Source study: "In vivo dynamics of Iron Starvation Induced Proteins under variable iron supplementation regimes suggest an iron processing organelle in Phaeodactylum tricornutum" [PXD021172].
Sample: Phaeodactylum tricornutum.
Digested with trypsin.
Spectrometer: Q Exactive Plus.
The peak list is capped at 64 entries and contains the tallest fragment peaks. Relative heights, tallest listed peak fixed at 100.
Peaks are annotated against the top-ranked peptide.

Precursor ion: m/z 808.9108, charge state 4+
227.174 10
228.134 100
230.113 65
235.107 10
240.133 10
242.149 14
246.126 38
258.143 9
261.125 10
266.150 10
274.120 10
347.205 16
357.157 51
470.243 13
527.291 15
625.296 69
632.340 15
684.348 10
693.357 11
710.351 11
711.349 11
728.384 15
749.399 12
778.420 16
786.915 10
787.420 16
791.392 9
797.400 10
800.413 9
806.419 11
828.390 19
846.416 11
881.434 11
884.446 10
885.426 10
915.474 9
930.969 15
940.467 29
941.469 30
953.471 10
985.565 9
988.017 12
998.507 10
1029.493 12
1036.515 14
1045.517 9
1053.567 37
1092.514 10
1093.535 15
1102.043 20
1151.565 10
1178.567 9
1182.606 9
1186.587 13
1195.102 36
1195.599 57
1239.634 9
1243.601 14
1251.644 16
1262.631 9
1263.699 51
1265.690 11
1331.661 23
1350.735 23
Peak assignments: 1053.567 -> y9 | 527.291 -> y9++ | 1263.699 -> y11 +PL | 1350.735 -> y12 +S | 881.434 -> y15++ +C[+57.0215]NH | 930.969 -> y16++ +V | 1102.043 -> y19++ +NDI | 1151.565 -> y20++ +V | 1195.102 -> y21++ +S | 1251.644 -> y22++ +I | 1331.661 -> y23++ +C[+57.0215] | 953.471 -> y25+++ +PV | 228.134 -> b3 +GVA | 1029.493 -> b28+++ | 470.243 -> y8-NH3++ | 1036.515 -> y18-NH3++ | 1093.535 -> y19-NH3++ | 1186.587 -> y21-NH3++ | 357.157 -> PVC[+57.0215] internal | 1195.599 -> y21++ M+1
Best hit: GVAFPVC[+57.0215]ISVNDIVC[+57.0215]NHSPLPNEERPALK, 0.90
Theoretical neutral mass: 3231.6169 Da | Precursor error: -0.9 ppm | Cleavages seen: 13 of 28 | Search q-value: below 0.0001 | Protein match: Peptidase M24 domain-containing protein (PHATRDRAFT_29217, B7G5M4) | Protein positions: 91-119 | Residues the ladder does not order: G1-A3, P5-V6, N11-I13, C15-H17, P19-L20, P21-L28